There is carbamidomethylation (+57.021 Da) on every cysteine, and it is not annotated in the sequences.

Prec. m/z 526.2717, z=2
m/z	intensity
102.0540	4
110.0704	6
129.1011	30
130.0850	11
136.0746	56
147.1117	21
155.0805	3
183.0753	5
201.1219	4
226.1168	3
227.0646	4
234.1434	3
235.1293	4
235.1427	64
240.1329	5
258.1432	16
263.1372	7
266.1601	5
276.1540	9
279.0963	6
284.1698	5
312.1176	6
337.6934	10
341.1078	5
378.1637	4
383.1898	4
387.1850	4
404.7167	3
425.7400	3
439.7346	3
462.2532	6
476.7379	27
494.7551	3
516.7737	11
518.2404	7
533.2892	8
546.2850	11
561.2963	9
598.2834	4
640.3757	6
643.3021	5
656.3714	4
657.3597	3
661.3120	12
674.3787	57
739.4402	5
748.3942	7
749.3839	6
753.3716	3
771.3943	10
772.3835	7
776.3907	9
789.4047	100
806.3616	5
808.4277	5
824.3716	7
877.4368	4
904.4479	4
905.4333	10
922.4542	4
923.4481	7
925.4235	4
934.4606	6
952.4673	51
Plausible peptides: {"VYDIREEK": "99%"}
Elemental formula: C46H74N12O16
Calculated monoisotopic mass: 1050.5346 Da
Explained intensity: 73%
Bonds covered: 6 of 7
Protein match: VWFA domain-containing protein (Fjoh_0716, A5FM24)
Protein positions: 207-214
Taxon: Flavobacterium johnsoniae
Stretches of unproven order: R5-E6
Annotated peaks:
102.0540	4	immonium E
110.0704	6	?
129.1011	30	y1-H2O
130.0850	11	y1-NH3
136.0746	56	immonium Y
147.1117	21	y1
155.0805	3	?
183.0753	5	?
201.1219	4	?
226.1168	3	?
227.0646	4	?
234.1434	3	?
235.1293	4	?
235.1427	64	a2
240.1329	5	?
258.1432	16	y2-H2O
263.1372	7	b2
266.1601	5	?
276.1540	9	y2
279.0963	6	YD internal
284.1698	5	?
312.1176	6	?
337.6934	10	y5²⁺
341.1078	5	?
378.1637	4	b3
383.1898	4	?
387.1850	4	y3-H2O
404.7167	3	?
425.7400	3	?
439.7346	3	?
462.2532	6	?
476.7379	27	y7²⁺
494.7551	3	?
516.7737	11	?
518.2404	7	?
533.2892	8	?
546.2850	11	?
561.2963	9	y4
598.2834	4	?
640.3757	6	?
643.3021	5	?
656.3714	4	y5-H2O
657.3597	3	?
661.3120	12	?
674.3787	57	y5
739.4402	5	?
748.3942	7	a6
749.3839	6	?
753.3716	3	?
771.3943	10	y6-H2O
772.3835	7	y6-NH3
776.3907	9	b6
789.4047	100	y6
806.3616	5	?
808.4277	5	?
824.3716	7	?
877.4368	4	a7
904.4479	4	?
905.4333	10	b7
922.4542	4	?
923.4481	7	?
925.4235	4	?
934.4606	6	y7-H2O
952.4673	51	y7

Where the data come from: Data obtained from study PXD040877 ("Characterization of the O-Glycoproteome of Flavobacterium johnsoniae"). Sampled organism(s): Flavobacterium johnsoniae UW101. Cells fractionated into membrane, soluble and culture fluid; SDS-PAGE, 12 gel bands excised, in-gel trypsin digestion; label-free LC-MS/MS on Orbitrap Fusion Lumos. The sample was digested using trypsin. Instrument of acquisition: Orbitrap Fusion Lumos.